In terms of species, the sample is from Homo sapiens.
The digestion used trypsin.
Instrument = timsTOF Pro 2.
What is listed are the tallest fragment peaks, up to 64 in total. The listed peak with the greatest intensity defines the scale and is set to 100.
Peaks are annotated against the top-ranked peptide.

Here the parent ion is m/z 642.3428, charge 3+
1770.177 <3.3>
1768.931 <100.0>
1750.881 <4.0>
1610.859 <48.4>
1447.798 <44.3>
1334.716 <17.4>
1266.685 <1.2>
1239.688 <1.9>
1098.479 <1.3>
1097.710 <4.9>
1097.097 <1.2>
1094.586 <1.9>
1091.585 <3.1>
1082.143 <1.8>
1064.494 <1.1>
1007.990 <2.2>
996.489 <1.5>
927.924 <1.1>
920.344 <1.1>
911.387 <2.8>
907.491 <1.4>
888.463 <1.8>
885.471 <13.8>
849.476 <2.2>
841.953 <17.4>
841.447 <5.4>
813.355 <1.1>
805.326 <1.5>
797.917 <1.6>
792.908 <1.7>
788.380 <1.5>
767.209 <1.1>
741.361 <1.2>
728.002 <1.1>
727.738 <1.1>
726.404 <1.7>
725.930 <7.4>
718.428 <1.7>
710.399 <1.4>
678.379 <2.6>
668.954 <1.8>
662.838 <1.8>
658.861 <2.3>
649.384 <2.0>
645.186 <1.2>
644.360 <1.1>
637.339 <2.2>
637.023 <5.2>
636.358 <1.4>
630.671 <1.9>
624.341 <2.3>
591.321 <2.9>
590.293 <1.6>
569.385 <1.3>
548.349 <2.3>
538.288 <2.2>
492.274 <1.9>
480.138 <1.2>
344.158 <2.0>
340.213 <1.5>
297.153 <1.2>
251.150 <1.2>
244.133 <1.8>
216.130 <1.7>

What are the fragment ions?
548.349 y4; 907.491 y7 +PFD; 1091.585 y9 +PS; 624.341 y10++ +R; 1334.716 y11 +S; 1447.798 y12 +L; 1610.859 y13 +Y; 841.447 y14++ +A; 1768.931 y15 +S; 244.133 b3 +GVS; 591.321 b6 +AYL; 1750.881 b16; 658.861 y11-H2O++; 297.153 b4-H2O; 216.130 a3

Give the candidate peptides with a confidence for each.
GVSAYLSRPSPFDLFIR 99%

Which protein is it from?
Immunoglobulin epsilon heavy chain (P0DOX4), residues 335 to 351 (not unique: other genes encoding it, 1).